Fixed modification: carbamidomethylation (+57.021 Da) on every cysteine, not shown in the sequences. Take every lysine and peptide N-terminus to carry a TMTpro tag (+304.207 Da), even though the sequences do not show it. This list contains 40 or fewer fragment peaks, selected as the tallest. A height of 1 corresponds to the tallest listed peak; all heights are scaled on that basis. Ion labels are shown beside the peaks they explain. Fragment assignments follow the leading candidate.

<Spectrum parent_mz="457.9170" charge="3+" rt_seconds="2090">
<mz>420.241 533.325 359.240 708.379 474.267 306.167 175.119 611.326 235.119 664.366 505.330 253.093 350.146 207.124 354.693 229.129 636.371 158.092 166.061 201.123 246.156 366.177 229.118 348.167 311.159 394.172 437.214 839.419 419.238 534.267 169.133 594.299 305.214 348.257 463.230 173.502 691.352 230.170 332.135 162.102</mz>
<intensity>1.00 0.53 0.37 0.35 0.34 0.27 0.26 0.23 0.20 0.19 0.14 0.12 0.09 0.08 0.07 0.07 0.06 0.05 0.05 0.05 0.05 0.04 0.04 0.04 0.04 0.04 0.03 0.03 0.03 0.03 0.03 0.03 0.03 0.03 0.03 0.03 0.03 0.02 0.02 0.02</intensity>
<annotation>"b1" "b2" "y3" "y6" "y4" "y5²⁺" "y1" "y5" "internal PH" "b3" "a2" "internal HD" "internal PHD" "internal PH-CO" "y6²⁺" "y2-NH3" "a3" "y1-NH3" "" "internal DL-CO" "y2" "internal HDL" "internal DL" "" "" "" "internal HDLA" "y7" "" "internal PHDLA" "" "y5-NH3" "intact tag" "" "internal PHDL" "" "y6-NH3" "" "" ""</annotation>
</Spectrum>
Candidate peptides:
  DLMPHDLAR, probability 99%
Mods: only the fixed ones | Molecular formula: C53[13C]7H99N15[15N]2O17S | Calculated monoisotopic mass: 1370.7301 Da | Mass error: -0.7 ppm | Matched intensity: 93% | Bonds covered: 8 of 8 | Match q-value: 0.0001 | Protein: Trifunctional enzyme subunit beta, mitochondrial (Hadhb, Q60587) | Residues: 74-82 | Measured neutral mass: 1370.729 Da | Stretches of unproven order: none

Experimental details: The sample was taken from Rattus norvegicus. Sample details: material: whole brain. Enzyme used for proteolysis: trypsin. Instrument: Orbitrap Fusion (fragmentation by HCD).